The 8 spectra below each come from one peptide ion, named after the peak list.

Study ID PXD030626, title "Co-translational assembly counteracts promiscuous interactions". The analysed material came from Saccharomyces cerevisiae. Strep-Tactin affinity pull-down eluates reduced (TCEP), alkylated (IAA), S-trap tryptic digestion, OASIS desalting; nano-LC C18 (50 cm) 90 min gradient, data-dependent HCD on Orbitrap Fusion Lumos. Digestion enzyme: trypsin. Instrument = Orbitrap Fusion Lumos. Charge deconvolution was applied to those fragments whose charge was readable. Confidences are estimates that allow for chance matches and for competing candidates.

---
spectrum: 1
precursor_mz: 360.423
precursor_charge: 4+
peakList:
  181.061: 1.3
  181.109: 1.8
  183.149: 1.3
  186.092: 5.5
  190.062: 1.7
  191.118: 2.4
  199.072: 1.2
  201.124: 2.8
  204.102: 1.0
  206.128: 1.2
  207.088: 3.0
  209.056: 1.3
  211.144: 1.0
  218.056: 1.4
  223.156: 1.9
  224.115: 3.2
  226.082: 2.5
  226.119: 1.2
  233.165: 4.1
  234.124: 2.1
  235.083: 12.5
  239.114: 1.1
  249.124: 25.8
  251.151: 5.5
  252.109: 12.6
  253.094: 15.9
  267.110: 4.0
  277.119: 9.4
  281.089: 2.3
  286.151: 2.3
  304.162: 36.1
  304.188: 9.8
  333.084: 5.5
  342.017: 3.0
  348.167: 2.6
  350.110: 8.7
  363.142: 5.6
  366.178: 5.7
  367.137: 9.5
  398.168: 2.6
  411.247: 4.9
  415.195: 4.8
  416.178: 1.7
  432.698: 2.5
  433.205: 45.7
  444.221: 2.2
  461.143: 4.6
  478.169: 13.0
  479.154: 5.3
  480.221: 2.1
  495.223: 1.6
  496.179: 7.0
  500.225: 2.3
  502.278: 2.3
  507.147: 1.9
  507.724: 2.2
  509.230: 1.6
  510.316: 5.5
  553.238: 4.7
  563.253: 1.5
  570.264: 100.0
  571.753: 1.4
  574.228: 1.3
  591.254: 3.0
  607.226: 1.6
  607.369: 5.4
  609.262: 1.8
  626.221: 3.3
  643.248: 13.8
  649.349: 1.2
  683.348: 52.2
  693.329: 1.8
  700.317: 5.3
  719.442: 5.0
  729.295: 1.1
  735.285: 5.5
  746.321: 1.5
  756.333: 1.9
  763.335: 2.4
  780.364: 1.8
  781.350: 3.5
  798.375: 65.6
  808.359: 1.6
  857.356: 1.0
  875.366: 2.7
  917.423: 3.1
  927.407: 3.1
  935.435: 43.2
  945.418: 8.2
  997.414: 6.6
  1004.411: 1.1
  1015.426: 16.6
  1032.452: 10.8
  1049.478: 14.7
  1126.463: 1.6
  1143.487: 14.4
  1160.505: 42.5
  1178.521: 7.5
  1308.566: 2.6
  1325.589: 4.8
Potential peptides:
- IFENHDIHEER (secure, 99%)
Monoisotopic mass: 1437.6637 Da
Backbone bonds with an ion: 9 of 10
Source protein: Acetyl-CoA carboxylase, mitochondrial (HFA1, P32874)
Interpreted peaks:
304.16 → y2
433.21 → y3
570.26 → y4
683.35 → y5
798.38 → y6
935.44 → y7
1049.48 → y8
1178.52 → y9
1325.59 → y10
756.33 → b6
286.15 → y2-H2O
415.20 → y3-H2O
416.18 → y3-NH3
553.24 → y4-NH3
277.12 → y4-NH3++
780.36 → y6-H2O
781.35 → y6-NH3
917.42 → y7-H2O
1032.45 → y8-NH3
1160.51 → y9-H2O
1308.57 → y10-NH3
495.22 → b8-NH3++
233.17 → a2
223.16 → int. IH-CO
224.12 → int. NH-CO
239.11 → int. HE-CO
251.15 → int. IH
252.11 → int. NH
253.09 → int. HD
267.11 → int. HE
366.18 → int. HDI
367.14 → int. NHD
480.22 → int. NHDI
496.18 → int. ENHD

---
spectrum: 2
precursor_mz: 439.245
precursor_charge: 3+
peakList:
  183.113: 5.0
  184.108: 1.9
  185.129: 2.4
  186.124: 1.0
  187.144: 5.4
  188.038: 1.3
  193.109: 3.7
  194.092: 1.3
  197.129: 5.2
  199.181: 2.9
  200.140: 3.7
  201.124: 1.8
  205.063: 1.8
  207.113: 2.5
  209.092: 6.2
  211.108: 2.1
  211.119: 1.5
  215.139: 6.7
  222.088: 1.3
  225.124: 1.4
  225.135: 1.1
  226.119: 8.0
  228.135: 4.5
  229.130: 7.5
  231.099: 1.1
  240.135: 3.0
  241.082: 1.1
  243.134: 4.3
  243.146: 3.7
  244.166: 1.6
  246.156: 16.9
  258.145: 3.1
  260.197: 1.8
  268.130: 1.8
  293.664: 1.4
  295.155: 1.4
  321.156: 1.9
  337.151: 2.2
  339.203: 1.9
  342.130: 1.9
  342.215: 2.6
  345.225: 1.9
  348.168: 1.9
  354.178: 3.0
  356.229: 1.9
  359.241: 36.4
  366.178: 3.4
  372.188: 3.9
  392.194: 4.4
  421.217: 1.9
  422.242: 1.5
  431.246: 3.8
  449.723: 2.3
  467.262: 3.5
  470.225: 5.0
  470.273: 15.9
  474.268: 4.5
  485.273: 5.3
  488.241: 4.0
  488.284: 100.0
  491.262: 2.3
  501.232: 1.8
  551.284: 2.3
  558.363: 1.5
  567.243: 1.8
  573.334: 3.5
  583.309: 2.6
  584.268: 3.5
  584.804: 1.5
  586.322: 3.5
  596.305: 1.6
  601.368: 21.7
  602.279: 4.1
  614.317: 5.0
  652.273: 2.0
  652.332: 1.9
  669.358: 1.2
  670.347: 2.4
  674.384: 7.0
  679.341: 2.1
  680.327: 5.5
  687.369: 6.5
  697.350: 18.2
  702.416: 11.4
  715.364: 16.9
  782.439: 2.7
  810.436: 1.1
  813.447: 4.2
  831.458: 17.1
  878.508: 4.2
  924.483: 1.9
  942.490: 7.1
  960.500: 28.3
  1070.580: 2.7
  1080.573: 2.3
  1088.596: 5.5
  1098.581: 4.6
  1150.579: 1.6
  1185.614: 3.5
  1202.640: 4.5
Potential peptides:
- LNKEETIELAR (probable, 90%)
Monoisotopic mass: 1314.7143 Da
Backbone bonds with an ion: 9 of 10
Interpreted peaks:
246.16 → y2
359.24 → y3
488.28 → y4
601.37 → y5
702.42 → y6
831.46 → y7
960.50 → y8
1088.60 → y9
1202.64 → y10
228.14 → b2
356.23 → b3
485.27 → b4
614.32 → b5
715.36 → b6
1070.58 → b9
229.13 → y2-NH3
342.22 → y3-NH3
470.27 → y4-H2O
813.45 → y7-H2O
942.49 → y8-H2O
1185.61 → y10-NH3
211.11 → b2-NH3
339.20 → b3-NH3
467.26 → b4-H2O
596.31 → b5-H2O
697.35 → b6-H2O
810.44 → b7-H2O
200.14 → a2
586.32 → a5
687.37 → a6
185.13 → int. LA
187.14 → int. TI-CO
197.13 → int. TI-H2O
215.14 → int. TI
225.12 → int. IE-H2O
231.10 → int. ET
240.14 → int. KE-H2O
243.13 → int. IE
243.15 → int. NK
258.15 → int. KE
354.18 → int. NKE-H2O
372.19 → int. NKE
501.23 → int. NKEE

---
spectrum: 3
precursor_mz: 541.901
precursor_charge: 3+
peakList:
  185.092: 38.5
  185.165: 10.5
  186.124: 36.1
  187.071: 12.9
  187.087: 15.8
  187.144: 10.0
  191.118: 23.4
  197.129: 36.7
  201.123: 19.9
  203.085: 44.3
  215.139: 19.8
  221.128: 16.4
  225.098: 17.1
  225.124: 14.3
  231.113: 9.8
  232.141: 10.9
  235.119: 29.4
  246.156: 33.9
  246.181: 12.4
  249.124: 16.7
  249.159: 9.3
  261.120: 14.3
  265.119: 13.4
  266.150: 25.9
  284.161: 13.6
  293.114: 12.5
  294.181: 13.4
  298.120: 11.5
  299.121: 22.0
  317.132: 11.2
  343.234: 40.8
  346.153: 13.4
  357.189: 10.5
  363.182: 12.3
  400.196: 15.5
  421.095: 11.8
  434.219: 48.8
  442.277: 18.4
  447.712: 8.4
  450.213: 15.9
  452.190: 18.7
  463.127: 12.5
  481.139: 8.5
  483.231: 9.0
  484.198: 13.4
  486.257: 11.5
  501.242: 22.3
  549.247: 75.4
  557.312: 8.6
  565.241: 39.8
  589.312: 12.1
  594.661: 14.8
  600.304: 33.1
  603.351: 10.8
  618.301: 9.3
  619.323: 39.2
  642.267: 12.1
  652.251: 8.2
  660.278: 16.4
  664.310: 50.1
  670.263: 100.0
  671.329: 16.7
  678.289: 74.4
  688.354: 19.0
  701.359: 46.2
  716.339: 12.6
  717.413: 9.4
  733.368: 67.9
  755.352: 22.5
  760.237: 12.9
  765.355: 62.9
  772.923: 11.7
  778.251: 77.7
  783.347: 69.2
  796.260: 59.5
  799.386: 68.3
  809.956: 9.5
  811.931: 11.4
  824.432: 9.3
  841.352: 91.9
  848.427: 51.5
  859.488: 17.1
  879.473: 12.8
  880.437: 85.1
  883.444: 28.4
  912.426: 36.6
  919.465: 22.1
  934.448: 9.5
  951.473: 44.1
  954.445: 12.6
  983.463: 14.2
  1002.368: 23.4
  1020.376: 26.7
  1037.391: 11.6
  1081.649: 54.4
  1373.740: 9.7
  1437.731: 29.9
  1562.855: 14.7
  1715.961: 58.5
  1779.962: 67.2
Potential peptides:
- HSMQGEIYEDAMGR (secure, 99%)
Monoisotopic mass: 1622.6817 Da
Backbone bonds with an ion: 9 of 13
Source protein: Vacuolar protein sorting/targeting protein VPS10 (PEP1, P32319)
Interpreted peaks:
232.14 → y2
363.18 → y3
434.22 → y4
549.25 → y5
678.29 → y6
841.35 → y7
954.45 → y8
225.10 → b2
484.20 → b4
670.26 → b6
783.35 → b7
346.15 → y3-NH3
660.28 → y6-H2O
652.25 → b6-H2O
642.27 → a6
755.35 → a7

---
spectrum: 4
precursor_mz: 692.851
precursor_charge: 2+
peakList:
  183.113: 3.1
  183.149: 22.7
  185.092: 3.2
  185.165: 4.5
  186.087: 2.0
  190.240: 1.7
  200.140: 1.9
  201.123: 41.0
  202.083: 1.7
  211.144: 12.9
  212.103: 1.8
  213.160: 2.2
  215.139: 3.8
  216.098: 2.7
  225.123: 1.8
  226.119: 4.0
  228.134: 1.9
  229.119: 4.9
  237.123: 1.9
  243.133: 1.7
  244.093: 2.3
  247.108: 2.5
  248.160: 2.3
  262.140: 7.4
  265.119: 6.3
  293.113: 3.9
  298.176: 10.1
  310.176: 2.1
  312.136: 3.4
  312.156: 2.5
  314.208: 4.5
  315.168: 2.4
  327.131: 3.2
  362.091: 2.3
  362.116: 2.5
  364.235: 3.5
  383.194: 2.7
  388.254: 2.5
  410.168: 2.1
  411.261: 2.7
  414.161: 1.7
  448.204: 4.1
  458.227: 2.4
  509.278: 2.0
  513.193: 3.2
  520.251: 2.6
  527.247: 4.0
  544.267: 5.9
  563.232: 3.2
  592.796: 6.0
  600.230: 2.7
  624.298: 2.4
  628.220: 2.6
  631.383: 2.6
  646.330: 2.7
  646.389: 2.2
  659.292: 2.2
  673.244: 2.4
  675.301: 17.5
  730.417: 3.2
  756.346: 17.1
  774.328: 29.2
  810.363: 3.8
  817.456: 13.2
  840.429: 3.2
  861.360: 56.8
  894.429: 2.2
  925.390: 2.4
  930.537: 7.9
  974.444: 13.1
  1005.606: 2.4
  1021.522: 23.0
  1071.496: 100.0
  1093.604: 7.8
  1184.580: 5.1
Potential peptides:
- SILPISPNDADDK (secure, 99%)
Monoisotopic mass: 1383.6882 Da
Backbone bonds with an ion: 8 of 12
Source protein: Conserved oligomeric Golgi complex subunit 3 (COG3, P40094)
Interpreted peaks:
262.14 → y2
448.20 → y4
563.23 → y5
774.33 → y7
861.36 → y8
974.44 → y9
1071.50 → y10
1184.58 → y11
592.80 → y11++
201.12 → b2
314.21 → b3
411.26 → b4
527.25 → y10-H2O++
183.11 → b2-H2O
183.15 → int. LP-CO
185.09 → int. SP
211.14 → int. LP
212.10 → int. PN
298.18 → int. PIS
327.13 → int. PND
414.16 → int. SPND
513.19 → int. PNDAD
624.30 → int. PISPND
628.22 → int. PNDADD

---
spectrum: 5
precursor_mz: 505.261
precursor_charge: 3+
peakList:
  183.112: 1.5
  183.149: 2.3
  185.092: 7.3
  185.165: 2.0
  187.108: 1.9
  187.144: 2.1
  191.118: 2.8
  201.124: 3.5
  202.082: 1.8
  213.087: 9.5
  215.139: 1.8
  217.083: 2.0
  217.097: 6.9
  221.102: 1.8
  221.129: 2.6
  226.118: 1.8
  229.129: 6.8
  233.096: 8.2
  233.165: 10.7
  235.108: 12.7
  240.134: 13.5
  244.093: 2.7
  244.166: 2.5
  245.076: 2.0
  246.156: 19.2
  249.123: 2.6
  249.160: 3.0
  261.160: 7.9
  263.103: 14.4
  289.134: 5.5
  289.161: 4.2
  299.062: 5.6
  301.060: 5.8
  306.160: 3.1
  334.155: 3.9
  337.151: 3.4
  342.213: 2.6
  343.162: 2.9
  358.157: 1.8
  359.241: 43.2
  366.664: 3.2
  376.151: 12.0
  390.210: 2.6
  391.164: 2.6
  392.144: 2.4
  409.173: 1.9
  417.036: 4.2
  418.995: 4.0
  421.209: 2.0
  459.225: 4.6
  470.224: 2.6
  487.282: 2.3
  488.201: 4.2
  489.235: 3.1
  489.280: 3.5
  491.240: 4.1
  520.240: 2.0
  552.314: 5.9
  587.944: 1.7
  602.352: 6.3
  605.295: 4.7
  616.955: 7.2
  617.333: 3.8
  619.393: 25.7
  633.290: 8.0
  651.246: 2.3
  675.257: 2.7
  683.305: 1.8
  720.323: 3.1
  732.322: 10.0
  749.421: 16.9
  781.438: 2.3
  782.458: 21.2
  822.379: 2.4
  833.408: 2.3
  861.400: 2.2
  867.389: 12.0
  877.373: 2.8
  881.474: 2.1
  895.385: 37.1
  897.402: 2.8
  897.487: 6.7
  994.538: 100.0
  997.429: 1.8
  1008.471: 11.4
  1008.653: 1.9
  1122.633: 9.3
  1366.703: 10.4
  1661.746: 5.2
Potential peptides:
- FDEKPDYLFLAR (secure, 99%)
Monoisotopic mass: 1512.7613 Da
Backbone bonds with an ion: 10 of 11
Source protein: Casein kinase I homolog HRR25 (HRR25, P29295)
Interpreted peaks:
246.16 → y2
359.24 → y3
619.39 → y5
782.46 → y6
897.49 → y7
994.54 → y8
1122.63 → y9
1366.70 → y11
263.10 → b2
392.14 → b3
520.24 → b4
732.32 → b6
366.66 → b6++
895.39 → b7
1008.47 → b8
229.13 → y2-NH3
342.21 → y3-NH3
489.28 → y4-NH3
617.33 → y10-H2O++
877.37 → b7-H2O
235.11 → a2
867.39 → a7
185.09 → int. PD-CO
213.09 → int. PD
217.08 → int. DE-CO
233.17 → int. LF-CO
245.08 → int. DE
261.16 → int. LF
376.15 → int. PDY
470.22 → int. DEKP
489.24 → int. PDYL

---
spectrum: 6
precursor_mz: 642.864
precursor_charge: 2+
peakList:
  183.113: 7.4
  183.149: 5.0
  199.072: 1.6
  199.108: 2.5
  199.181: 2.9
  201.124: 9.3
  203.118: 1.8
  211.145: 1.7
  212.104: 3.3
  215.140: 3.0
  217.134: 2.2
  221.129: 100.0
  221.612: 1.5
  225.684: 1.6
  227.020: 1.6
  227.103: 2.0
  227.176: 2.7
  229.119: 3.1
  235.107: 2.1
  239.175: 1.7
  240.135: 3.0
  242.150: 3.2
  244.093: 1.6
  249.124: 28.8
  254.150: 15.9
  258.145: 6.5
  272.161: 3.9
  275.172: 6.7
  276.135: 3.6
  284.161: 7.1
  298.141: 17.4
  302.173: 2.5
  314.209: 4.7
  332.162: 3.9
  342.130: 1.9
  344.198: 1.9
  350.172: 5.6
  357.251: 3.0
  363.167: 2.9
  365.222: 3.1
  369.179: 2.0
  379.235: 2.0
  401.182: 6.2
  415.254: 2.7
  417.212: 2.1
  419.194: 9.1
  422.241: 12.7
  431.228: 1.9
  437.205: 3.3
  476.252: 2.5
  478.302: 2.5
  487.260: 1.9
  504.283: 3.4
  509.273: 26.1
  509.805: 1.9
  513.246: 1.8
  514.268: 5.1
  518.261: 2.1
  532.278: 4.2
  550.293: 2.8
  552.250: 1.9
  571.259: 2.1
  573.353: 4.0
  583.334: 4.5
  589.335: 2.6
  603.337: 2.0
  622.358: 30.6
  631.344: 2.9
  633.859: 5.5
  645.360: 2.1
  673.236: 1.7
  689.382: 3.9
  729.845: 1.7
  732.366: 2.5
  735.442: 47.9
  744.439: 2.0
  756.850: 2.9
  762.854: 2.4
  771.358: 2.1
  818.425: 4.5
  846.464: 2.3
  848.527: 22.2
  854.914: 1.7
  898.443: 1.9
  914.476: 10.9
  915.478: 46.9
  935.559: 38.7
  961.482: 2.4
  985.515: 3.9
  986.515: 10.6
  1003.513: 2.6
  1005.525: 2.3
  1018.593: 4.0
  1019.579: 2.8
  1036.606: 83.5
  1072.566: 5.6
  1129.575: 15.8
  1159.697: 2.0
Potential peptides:
- TFTSIILSFQK (secure, 99%)
Monoisotopic mass: 1283.7125 Da
Backbone bonds with an ion: 8 of 10
Source protein: Midasin (MDN1, Q12019)
Interpreted peaks:
275.17 → y2
422.24 → y3
509.27 → y4
622.36 → y5
735.44 → y6
848.53 → y7
935.56 → y8
1036.61 → y9
249.12 → b2
350.17 → b3
437.21 → b4
550.29 → b5
258.15 → y2-NH3
1018.59 → y9-H2O
1019.58 → y9-NH3
509.81 → y9-H2O++
583.33 → y10-H2O++
332.16 → b3-H2O
419.19 → b4-H2O
532.28 → b5-H2O
645.36 → b6-H2O
221.13 → a2
633.86 → parent-H2O++
183.11 → int. SI-H2O
199.18 → int. II-CO
201.12 → int. SI
227.18 → int. II
235.11 → int. SF
276.14 → int. FQ
284.16 → int. TSI-H2O
302.17 → int. TSI
314.21 → int. SII
363.17 → int. SFQ
415.25 → int. TSII
476.25 → int. LSFQ

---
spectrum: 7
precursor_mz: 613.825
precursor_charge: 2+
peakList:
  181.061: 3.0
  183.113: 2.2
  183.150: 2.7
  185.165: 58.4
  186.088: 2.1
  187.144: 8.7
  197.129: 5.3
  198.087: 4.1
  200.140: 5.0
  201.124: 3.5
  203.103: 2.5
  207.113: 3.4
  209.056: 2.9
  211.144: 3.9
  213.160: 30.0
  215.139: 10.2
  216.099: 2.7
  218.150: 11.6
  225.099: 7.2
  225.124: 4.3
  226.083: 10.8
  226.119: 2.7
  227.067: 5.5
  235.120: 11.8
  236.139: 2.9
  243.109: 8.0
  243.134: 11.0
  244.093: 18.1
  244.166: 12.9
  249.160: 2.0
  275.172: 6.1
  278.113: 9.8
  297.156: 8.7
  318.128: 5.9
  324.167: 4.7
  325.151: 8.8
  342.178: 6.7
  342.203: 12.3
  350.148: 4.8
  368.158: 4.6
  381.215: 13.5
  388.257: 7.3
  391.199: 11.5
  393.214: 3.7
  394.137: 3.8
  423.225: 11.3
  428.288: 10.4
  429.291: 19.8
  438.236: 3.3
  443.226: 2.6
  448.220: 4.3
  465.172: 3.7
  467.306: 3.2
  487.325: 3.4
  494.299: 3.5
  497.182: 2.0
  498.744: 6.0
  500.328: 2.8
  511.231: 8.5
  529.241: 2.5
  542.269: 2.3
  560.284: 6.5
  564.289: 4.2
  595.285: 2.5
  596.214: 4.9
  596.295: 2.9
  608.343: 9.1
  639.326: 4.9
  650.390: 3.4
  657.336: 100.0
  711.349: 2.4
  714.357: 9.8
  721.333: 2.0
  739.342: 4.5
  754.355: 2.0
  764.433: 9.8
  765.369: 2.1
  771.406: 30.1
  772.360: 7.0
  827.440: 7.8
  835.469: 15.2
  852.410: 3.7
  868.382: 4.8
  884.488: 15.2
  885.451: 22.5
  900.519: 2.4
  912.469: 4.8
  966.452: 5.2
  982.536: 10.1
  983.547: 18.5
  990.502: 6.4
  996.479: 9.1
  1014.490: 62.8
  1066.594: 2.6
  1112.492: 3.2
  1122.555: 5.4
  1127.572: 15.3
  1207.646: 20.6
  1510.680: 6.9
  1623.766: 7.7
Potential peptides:
- VLELDPHFEK (secure, 99%)
Monoisotopic mass: 1225.6343 Da
Backbone bonds with an ion: 7 of 9
Source protein: General transcriptional corepressor CYC8 (CYC8, P14922)
Interpreted peaks:
423.23 → y3
560.28 → y4
657.34 → y5
772.36 → y6
885.45 → y7
443.23 → y7++
1014.49 → y8
1127.57 → y9
564.29 → y9++
213.16 → b2
342.20 → b3
542.27 → y4-H2O
639.33 → y5-H2O
754.36 → y6-H2O
996.48 → y8-H2O
498.74 → y8-H2O++
185.17 → a2
350.15 → int. DPH
511.23 → int. PHFE

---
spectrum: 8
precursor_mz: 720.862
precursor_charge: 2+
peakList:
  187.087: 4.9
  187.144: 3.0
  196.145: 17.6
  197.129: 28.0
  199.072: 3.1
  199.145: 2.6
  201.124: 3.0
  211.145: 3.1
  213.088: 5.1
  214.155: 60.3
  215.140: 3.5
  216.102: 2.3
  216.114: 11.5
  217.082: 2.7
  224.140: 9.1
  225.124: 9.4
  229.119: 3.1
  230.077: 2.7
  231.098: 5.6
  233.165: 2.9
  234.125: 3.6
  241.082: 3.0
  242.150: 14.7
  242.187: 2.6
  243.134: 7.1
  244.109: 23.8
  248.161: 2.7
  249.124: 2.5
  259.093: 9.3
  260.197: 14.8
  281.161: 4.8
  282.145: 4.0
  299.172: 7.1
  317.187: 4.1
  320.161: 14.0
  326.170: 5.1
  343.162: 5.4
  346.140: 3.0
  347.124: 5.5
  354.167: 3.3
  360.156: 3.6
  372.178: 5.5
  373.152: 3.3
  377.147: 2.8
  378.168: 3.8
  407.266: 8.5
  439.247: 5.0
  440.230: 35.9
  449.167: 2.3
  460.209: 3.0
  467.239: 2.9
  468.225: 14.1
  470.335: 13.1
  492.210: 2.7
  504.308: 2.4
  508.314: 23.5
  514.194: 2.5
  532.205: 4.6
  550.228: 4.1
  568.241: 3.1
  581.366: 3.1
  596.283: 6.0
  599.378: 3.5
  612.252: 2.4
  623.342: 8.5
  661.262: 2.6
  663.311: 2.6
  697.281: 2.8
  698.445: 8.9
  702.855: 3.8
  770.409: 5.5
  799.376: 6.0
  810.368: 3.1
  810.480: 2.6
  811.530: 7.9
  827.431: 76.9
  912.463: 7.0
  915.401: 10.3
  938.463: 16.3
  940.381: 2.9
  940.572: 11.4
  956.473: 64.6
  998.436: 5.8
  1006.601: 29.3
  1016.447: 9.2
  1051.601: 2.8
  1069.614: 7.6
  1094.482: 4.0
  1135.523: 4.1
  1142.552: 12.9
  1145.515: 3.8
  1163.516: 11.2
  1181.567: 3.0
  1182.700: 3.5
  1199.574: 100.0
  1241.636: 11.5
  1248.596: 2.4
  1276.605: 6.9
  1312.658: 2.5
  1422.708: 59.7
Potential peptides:
- QIGWEGFDTFLK (secure, 99%)
Monoisotopic mass: 1439.7085 Da
Backbone bonds with an ion: 10 of 11
Source protein: General negative regulator of transcription subunit 1 (CDC39, P25655)
Interpreted peaks:
260.20 → y2
407.27 → y3
508.31 → y4
623.34 → y5
770.41 → y6
827.43 → y7
956.47 → y8
1142.55 → y9
1199.57 → y10
1312.66 → y11
242.15 → b2
299.17 → b3
242.19 → y2-H2O
938.46 → y8-H2O
1181.57 → y10-H2O
224.14 → b2-H2O
225.12 → b2-NH3
281.16 → b3-H2O
282.15 → b3-NH3
467.24 → b4-H2O
468.23 → b4-NH3
596.28 → b5-H2O
915.40 → b8-H2O
1016.45 → b9-H2O
1163.52 → b10-H2O
1276.61 → b11-H2O
214.16 → a2
199.07 → int. DT-H2O
216.11 → int. GW-CO
217.08 → int. DT
244.11 → int. GW
249.12 → int. TF
373.15 → int. GWE
449.17 → int. EGFD